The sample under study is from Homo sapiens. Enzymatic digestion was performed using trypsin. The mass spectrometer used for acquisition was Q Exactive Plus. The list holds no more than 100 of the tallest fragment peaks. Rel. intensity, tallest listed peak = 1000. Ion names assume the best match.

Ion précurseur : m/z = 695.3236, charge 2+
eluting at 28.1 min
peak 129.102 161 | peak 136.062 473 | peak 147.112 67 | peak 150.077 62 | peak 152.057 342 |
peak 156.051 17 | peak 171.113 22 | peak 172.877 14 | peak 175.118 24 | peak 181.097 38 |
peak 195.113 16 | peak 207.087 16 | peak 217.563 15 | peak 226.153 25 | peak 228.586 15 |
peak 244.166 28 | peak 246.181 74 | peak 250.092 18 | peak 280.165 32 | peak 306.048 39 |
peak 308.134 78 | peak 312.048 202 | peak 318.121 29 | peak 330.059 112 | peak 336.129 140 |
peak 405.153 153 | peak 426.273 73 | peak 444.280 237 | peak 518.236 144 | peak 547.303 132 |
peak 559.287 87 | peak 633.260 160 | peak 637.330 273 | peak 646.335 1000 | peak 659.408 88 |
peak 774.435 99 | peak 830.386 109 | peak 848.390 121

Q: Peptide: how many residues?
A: Number of residues: 12.

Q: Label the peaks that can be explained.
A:
* 147.112 = y1 +K
* 246.181 = y2 +V
* 444.280 = y4 +PT
* 659.408 = y6 +SK
* 774.435 = y7 +D
* 336.129 = b3 +[Gln->pyro-Glu]-QSH
* 129.102 = y1-H2O
* 426.273 = y4-H2O
* 547.303 = y10-H3PO4 2+
* 318.121 = b3-H2O
* 405.153 = b4-H3PO4
* 518.236 = b5-H3PO4
* 633.260 = b6-H3PO4
* 848.390 = b8-H3PO4
* 308.134 = a3
* 646.335 = parent-H3PO4 2+
* 226.153 = int. KP

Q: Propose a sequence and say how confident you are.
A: [Gln->pyro-Glu]-QSHS[Phospho]LDSKPTVK
Chance of being right: 98%

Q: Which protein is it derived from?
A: Rho GTPase-activating protein 31 (ARHGAP31, Q2M1Z3), residues 951 to 962.